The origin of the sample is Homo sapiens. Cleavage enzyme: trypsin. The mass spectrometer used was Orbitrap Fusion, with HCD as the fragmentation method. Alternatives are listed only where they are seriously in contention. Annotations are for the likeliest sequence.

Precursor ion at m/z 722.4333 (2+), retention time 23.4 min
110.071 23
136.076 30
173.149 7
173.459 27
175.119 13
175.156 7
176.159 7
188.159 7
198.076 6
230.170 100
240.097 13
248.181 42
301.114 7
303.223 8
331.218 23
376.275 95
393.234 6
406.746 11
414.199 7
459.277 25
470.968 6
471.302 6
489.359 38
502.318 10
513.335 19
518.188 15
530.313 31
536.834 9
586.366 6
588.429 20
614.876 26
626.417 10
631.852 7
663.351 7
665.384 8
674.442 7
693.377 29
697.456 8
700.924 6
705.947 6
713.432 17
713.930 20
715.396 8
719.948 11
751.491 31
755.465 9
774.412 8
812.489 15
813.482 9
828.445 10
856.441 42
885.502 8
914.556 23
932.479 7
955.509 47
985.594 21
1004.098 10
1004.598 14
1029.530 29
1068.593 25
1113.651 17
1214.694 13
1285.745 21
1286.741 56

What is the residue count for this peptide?
It contains 8 residues.

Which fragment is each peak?
376.275 → y1
489.359 → y2
588.429 → y3
751.491 → y4
914.556 → y5
985.594 → y6
1113.651 → y7
331.218 → b1
459.277 → b2
530.313 → b3
693.377 → b4
856.441 → b5
955.509 → b6
1068.593 → b7
303.223 → a1
502.318 → a3
665.384 → a4
828.445 → a5
713.432 → precursor-H2O++
136.076 → imm(Y)
230.170 → whole tag
713.930 → precursor-H2O++ M+1

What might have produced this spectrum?
[TMT6plex]-TQAYYVIK[TMT6plex], probability 0.99

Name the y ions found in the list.
y1, y2, y3, y4, y5, y6 and y7.